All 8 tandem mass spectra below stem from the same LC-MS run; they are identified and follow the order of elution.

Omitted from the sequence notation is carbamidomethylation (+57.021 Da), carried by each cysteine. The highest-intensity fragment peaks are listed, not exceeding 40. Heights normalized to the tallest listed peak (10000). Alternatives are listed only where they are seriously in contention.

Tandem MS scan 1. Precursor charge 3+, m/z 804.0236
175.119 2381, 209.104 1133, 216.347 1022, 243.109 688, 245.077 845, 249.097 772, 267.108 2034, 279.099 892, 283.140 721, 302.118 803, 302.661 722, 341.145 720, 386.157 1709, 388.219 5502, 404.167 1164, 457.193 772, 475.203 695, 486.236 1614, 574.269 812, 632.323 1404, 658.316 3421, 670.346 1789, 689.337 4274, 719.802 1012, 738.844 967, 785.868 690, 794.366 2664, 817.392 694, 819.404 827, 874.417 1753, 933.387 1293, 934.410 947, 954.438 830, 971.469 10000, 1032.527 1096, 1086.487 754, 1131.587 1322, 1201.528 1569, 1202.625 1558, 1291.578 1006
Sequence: SAQNKECDFKDDPGQGPSSWR at M+1 (confidence 99%)
Elemental formula: C100H149N31O37S | Calculated mass: 2408.0451 Da | Intensity explained: 51% | Protein match: Leucine aminopeptidase protein (EmuJ_001133600, A0A068YN75) | Position in protein: 111-131
Peak assignments:
175.119 2381 y1, 209.104 1133 ?, 216.347 1022 ?, 243.109 688 int(QN), 245.077 845 ?, 249.097 772 ?, 267.108 2034 ?, 279.099 892 ?, 283.140 721 int(PGQ), 302.118 803 ?, 302.661 722 ?, 341.145 720 ?, 386.157 1709 ?, 388.219 5502 ?, 404.167 1164 ?, 457.193 772 ?, 475.203 695 ?, 486.236 1614 y9^2, 574.269 812 ?, 632.323 1404 y5, 658.316 3421 b6, 670.346 1789 ?, 689.337 4274 y6, 719.802 1012 b12^2, 738.844 967 y13^2, 785.868 690 ?, 794.366 2664 ?, 817.392 694 y7, 819.404 827 ?, 874.417 1753 y8, 933.387 1293 b8, 934.410 947 ?, 954.438 830 y9-NH3, 971.469 10000 y9, 1032.527 1096 ?, 1086.487 754 y10, 1131.587 1322 ?, 1201.528 1569 y11, 1202.625 1558 ?, 1291.578 1006 ?

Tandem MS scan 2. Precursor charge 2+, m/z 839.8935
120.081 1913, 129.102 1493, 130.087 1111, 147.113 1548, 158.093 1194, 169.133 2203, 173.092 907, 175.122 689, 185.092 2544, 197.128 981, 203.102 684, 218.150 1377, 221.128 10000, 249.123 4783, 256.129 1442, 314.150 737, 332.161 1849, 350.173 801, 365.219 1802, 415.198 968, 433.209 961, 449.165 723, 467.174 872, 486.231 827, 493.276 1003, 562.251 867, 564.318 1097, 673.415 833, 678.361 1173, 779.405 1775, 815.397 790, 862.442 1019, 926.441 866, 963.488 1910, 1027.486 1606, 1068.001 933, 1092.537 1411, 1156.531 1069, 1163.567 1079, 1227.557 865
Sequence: TFTTAETM(ox)TNAQFAK at M+1 (confidence 99%)
Elemental formula: C72H112N18O26S | Calculated mass: 1676.7716 Da | Intensity explained: 77% | Protein match: Glucose-6-phosphate isomerase (PGI, A7LKP5) | Position in protein: 203-217
Peak assignments:
120.081 1913 Imm-F, 129.102 1493 y1-H2O, 130.087 1111 y1-NH3, 147.113 1548 y1, 158.093 1194 ?, 169.133 2203 ?, 173.092 907 int(TA), 175.122 689 ?, 185.092 2544 int(TT-H2O), 197.128 981 ?, 203.102 684 int(TT), 218.150 1377 y2, 221.128 10000 a2, 249.123 4783 b2, 256.129 1442 ?, 314.150 737 ?, 332.161 1849 b3-H2O, 350.173 801 b3, 365.219 1802 y3, 415.198 968 ?, 433.209 961 b4-H2O, 449.165 723 ?, 467.174 872 ?, 486.231 827 ?, 493.276 1003 y4, 562.251 867 ?, 564.318 1097 y5, 673.415 833 ?, 678.361 1173 y6, 779.405 1775 y7, 815.397 790 ?, 862.442 1019 y8-CH4SO, 926.441 866 y8, 963.488 1910 y9-CH4SO, 1027.486 1606 y9, 1068.001 933 ?, 1092.537 1411 y10-CH4SO, 1156.531 1069 y10, 1163.567 1079 y11-CH4SO, 1227.557 865 y11

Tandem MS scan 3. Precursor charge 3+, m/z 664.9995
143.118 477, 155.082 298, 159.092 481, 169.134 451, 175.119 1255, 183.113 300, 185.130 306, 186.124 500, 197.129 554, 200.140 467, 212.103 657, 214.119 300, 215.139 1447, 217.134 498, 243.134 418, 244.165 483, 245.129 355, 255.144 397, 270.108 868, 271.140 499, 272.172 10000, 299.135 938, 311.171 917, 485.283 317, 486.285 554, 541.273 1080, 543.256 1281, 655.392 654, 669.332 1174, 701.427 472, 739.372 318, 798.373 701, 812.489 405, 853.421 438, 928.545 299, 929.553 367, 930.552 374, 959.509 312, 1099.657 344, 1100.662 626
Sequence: EIPNSPFPVNVEGAPGDPR at M+1 (confidence 90%)
Elemental formula: C88H134N24O29 | Calculated mass: 1990.9749 Da | Intensity explained: 75% | Protein match: Filamin (EmuJ_000859700, A0A068YFL8) | Position in protein: 341-359
Peak assignments:
143.118 477 ?, 155.082 298 int(PG), 159.092 481 ?, 169.134 451 int(PV-CO), 175.119 1255 y1, 183.113 300 ?, 185.130 306 ?, 186.124 500 int(VN-CO), 197.129 554 int(PV), 200.140 467 ?, 212.103 657 int(PN), 214.119 300 int(VN), 215.139 1447 a2, 217.134 498 int(PF-CO), 243.134 418 b2, 244.165 483 ?, 245.129 355 int(PF), 255.144 397 y2-NH3, 270.108 868 int(PGD), 271.140 499 y5^2, 272.172 10000 y2, 299.135 938 int(PNS), 311.171 917 int(PVN), 485.283 317 ?, 486.285 554 ?, 541.273 1080 y5, 543.256 1281 int(PNSPF), 655.392 654 ?, 669.332 1174 y7, 701.427 472 ?, 739.372 318 ?, 798.373 701 y8, 812.489 405 ?, 853.421 438 ?, 928.545 299 ?, 929.553 367 ?, 930.552 374 ?, 959.509 312 ?, 1099.657 344 ?, 1100.662 626 ?

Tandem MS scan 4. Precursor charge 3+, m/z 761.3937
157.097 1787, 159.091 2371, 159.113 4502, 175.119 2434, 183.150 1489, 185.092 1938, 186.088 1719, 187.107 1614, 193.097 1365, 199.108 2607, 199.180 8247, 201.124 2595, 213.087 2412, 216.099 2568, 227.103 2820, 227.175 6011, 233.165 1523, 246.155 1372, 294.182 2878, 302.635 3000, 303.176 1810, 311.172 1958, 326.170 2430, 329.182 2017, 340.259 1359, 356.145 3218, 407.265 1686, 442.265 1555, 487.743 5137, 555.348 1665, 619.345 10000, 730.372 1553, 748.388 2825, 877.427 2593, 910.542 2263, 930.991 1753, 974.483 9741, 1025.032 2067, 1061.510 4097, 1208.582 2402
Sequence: LILSQIGQGYFSPEEPDLFK at M+1 (confidence 85%) or LILSQIGQ(deam)GYFSPEEPDLFK (confidence 10%)
Elemental formula: C107H161N23O32 | Calculated mass: 2280.1678 Da | Intensity explained: 78% | Protein match: Alpha-1,4 glucan phosphorylase (EmuJ_000501500, A0A068XZS0) | Position in protein: 738-757
Peak assignments (best match):
157.097 1787 int(SP-CO), 159.091 2371 ?, 159.113 4502 ?, 175.119 2434 ?, 183.150 1489 ?, 185.092 1938 int(SP), 186.088 1719 int(GQ), 187.107 1614 ?, 193.097 1365 ?, 199.108 2607 int(PE-CO), 199.180 8247 a2, 201.124 2595 int(LS), 213.087 2412 int(PD), 216.099 2568 int(SQ), 227.103 2820 int(PE), 227.175 6011 b2, 233.165 1523 ?, 246.155 1372 ?, 294.182 2878 y2, 302.635 3000 ?, 303.176 1810 ?, 311.172 1958 int(LSQ-H2O), 326.170 2430 int(PDL), 329.182 2017 int(LSQ), 340.259 1359 b3, 356.145 3218 int(PEE), 407.265 1686 y3, 442.265 1555 int(ILSQ), 487.743 5137 y8^2, 555.348 1665 b5, 619.345 10000 y5, 730.372 1553 y6-H2O, 748.388 2825 y6, 877.427 2593 y7, 910.542 2263 b9, 930.991 1753 ?, 974.483 9741 y8, 1025.032 2067 ?, 1061.510 4097 y9, 1208.582 2402 y10

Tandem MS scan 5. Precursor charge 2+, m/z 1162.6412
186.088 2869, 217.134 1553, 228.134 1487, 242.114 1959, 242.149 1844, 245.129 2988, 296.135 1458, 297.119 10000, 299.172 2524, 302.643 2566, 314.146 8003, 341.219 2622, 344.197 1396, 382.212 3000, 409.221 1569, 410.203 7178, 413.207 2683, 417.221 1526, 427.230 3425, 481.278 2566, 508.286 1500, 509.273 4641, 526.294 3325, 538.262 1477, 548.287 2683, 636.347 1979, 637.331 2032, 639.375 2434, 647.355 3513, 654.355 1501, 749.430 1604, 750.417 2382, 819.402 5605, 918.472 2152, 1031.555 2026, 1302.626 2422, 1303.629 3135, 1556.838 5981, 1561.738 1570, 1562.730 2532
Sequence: QGQLVQLPISDILVGDVCQIK at M+1 (confidence 99%)
Elemental formula: C102H175N27O32S | Calculated mass: 2322.2617 Da | Intensity explained: 76% | Protein match: Calcium-transporting ATPase (EmuJ_001191500, A0A068XUQ1) | Position in protein: 182-202
Peak assignments:
186.088 2869 b2, 217.134 1553 ?, 228.134 1487 int(VQ), 242.114 1959 ?, 242.149 1844 int(QL), 245.129 2988 ?, 296.135 1458 b3-H2O, 297.119 10000 b3-NH3, 299.172 2524 int(GQL), 302.643 2566 ?, 314.146 8003 b3, 341.219 2622 int(QLV), 344.197 1396 ?, 382.212 3000 ?, 409.221 1569 b4-H2O, 410.203 7178 b4-NH3, 413.207 2683 int(PISD), 417.221 1526 ?, 427.230 3425 b4, 481.278 2566 ?, 508.286 1500 b5-H2O, 509.273 4641 b5-NH3, 526.294 3325 b5, 538.262 1477 ?, 548.287 2683 y4, 636.347 1979 b6-H2O, 637.331 2032 b6-NH3, 639.375 2434 int(PISDIL), 647.355 3513 y5, 654.355 1501 b6, 749.430 1604 b7-H2O, 750.417 2382 b7-NH3, 819.402 5605 y7, 918.472 2152 y8, 1031.555 2026 y9, 1302.626 2422 ?, 1303.629 3135 ?, 1556.838 5981 y14, 1561.738 1570 ?, 1562.730 2532 ?

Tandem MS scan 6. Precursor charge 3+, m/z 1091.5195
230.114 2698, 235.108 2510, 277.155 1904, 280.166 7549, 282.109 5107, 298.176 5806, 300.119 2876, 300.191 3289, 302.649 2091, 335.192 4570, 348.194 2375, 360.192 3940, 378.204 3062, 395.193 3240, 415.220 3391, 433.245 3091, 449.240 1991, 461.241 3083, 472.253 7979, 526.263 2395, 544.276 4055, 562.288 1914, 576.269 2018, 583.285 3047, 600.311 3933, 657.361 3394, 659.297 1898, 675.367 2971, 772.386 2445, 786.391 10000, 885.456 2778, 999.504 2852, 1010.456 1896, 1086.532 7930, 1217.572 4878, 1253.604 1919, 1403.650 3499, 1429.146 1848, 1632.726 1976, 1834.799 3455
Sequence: SIVDPSLYTLYALSDNDWMSNVWQHSTK at M+2 (confidence 90%)
Elemental formula: C147H216N36O47S | Calculated mass: 3269.5339 Da | Intensity explained: 75%
Peak assignments:
230.114 2698 ?, 235.108 2510 int(YA), 277.155 1904 int(LY), 280.166 7549 int(PSL-H2O), 282.109 5107 int(DPS-H2O), 298.176 5806 int(PSL), 300.119 2876 int(DPS), 300.191 3289 b3, 302.649 2091 ?, 335.192 4570 y3, 348.194 2375 int(LYA), 360.192 3940 int(LYT-H2O), 378.204 3062 int(LYT), 395.193 3240 ?, 415.220 3391 b4, 433.245 3091 ?, 449.240 1991 int(TLYA), 461.241 3083 int(PSLY), 472.253 7979 y4, 526.263 2395 ?, 544.276 4055 ?, 562.288 1914 int(PSLYT), 576.269 2018 ?, 583.285 3047 y5-NH3, 600.311 3933 y5, 657.361 3394 ?, 659.297 1898 ?, 675.367 2971 ?, 772.386 2445 ?, 786.391 10000 y6, 885.456 2778 y7, 999.504 2852 y8, 1010.456 1896 ?, 1086.532 7930 y9, 1217.572 4878 y10, 1253.604 1919 ?, 1403.650 3499 y11, 1429.146 1848 ?, 1632.726 1976 y13, 1834.799 3455 y15

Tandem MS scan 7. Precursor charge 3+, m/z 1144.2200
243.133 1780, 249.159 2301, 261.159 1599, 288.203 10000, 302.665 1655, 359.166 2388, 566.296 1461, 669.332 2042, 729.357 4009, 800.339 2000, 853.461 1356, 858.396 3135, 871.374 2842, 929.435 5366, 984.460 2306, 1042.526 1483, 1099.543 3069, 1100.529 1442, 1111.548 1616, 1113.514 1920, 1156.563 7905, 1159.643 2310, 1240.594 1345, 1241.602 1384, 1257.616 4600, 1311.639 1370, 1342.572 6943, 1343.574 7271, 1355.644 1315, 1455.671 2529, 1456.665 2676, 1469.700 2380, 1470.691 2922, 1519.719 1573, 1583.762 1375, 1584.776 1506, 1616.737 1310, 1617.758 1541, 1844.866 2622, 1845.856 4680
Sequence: LFGSYESLRGGSTIEALEDFTGGLAEYYDLR at M+1 (confidence 90%)
Elemental formula: C154H229N37O52 | Calculated mass: 3428.6412 Da | Intensity explained: 46% | Protein match: Calpain A (EmuJ_000911200, A0A068Y9K5) | Position in protein: 254-284
Peak assignments:
243.133 1780 int(IE), 249.159 2301 ?, 261.159 1599 b2, 288.203 10000 y2, 302.665 1655 ?, 359.166 2388 ?, 566.296 1461 y4, 669.332 2042 b13-H2O^2, 729.357 4009 y5, 800.339 2000 ?, 853.461 1356 ?, 858.396 3135 y6, 871.374 2842 ?, 929.435 5366 y7, 984.460 2306 ?, 1042.526 1483 y8, 1099.543 3069 y9, 1100.529 1442 ?, 1111.548 1616 ?, 1113.514 1920 ?, 1156.563 7905 y10, 1159.643 2310 ?, 1240.594 1345 y11-NH3, 1241.602 1384 y11-NH3+i, 1257.616 4600 y11, 1311.639 1370 ?, 1342.572 6943 ?, 1343.574 7271 ?, 1355.644 1315 b13, 1455.671 2529 ?, 1456.665 2676 ?, 1469.700 2380 ?, 1470.691 2922 ?, 1519.719 1573 y13, 1583.762 1375 ?, 1584.776 1506 ?, 1616.737 1310 ?, 1617.758 1541 ?, 1844.866 2622 ?, 1845.856 4680 ?

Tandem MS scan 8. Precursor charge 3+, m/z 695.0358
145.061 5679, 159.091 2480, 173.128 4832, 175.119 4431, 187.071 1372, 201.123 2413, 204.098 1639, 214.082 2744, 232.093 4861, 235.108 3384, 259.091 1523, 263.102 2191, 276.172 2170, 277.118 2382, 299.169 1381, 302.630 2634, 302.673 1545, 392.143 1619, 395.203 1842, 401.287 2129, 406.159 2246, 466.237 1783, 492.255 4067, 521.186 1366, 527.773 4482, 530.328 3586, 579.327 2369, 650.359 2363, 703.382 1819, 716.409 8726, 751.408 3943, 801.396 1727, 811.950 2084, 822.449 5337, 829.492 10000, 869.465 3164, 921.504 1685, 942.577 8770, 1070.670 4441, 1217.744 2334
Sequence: SGSLDFEEFKILWEILR at M+1 (confidence 99%)
Elemental formula: C98H148N22O28 | Calculated mass: 2081.0833 Da | Intensity explained: 70% | Protein match: Calpain A (EmuJ_000911200, A0A068Y9K5) | Position in protein: 717-733
Peak assignments:
145.061 5679 b2, 159.091 2480 Imm-W, 173.128 4832 int(SL-CO), 175.119 4431 y1, 187.071 1372 ?, 201.123 2413 int(SL), 204.098 1639 a3, 214.082 2744 b3-H2O, 232.093 4861 b3, 235.108 3384 int(DF-CO), 259.091 1523 int(EE), 263.102 2191 int(DF), 276.172 2170 int(FK), 277.118 2382 int(FE), 299.169 1381 ?, 302.630 2634 ?, 302.673 1545 ?, 392.143 1619 int(DFE), 395.203 1842 ?, 401.287 2129 y3, 406.159 2246 int(FEE), 466.237 1783 ?, 492.255 4067 ?, 521.186 1366 int(DFEE), 527.773 4482 ?, 530.328 3586 y4, 579.327 2369 ?, 650.359 2363 ?, 703.382 1819 ?, 716.409 8726 y5, 751.408 3943 ?, 801.396 1727 ?, 811.950 2084 y12^2, 822.449 5337 ?, 829.492 10000 y6, 869.465 3164 y13^2, 921.504 1685 ?, 942.577 8770 y7, 1070.670 4441 y8, 1217.744 2334 y9

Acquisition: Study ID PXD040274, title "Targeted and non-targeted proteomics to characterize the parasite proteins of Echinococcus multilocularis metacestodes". In terms of species, the sample is from Echinococcus multilocularis. Experimental condition: material: metacestode vesicle tissue; method: nanoLC C18, Q Exactive, data-dependent label-free. Proteolysis was carried out with trypsin. Which fragmentation method? HCD.